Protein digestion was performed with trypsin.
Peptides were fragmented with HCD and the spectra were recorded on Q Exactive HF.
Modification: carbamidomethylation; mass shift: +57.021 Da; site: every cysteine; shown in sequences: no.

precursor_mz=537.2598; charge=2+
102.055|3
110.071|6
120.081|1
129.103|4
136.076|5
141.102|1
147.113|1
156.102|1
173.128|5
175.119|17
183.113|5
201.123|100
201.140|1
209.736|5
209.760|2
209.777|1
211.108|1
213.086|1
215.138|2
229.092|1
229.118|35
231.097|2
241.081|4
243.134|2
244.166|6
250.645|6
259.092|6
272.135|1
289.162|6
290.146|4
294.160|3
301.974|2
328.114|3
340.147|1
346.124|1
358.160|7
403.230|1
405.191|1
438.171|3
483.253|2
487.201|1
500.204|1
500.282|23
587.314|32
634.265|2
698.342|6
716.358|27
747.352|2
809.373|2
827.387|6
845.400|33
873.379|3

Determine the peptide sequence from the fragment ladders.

The precursor's neutral mass is 1072.505 Da, given m/z 537.2598 and charge 2+.

y ions, from the C-terminus, starting at water plus a proton (19.018):
y1 175.119: +156.101 = R
y2 290.146: +115.027 = D
y3 403.230: +113.084 = L/I
y4 500.282: +97.052 = P
y5 587.314: +87.032 = S
y6 716.358: +129.044 = E
y7 845.400: +129.042 = E
Going from the last y ion to the whole peptide (MH+): 228.11 = a gap that fits D + L/I, or E + V, or M + P (order open)

For the b series, read from the N-terminus and start from a proton (1.007):
b2 229.118: +228.111 = a gap that fits D + L/I, or E + V, or M + P (order open)
b3 358.160: +129.042 = E
b4 487.201: +129.041 = E

Result: <gap 228.111>EESPLDR, incomplete where a mass is shown. Each L may be isoleucine.

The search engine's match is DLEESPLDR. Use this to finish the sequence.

- DL: calculated 228.111, observed 228.111
Calculated mass 1072.504 Da; observed 1072.505 Da.

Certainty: 0.99
What each peak is: 201.123: a2, 229.118: b2, 845.400: y7, 587.314: y5, 716.358: y6, 500.282: y4, 175.119: y1, 358.160: b3, 259.092: internal EE, 698.342: y6-H2O, 827.387: y7-H2O, 250.645: y4++, 241.081: internal EE-H2O, 290.146: y2, 102.055: imm(E), 294.160: y5++, 328.114: internal EES-H2O, 483.253: y4-NH3, 243.134: internal LE, 215.138: internal LE-CO, 231.097: internal EE-CO, 211.108: b2-H2O, 403.230: y3, 340.147: b3-H2O, 487.201: b4, 346.124: internal EES, 272.135: y2-H2O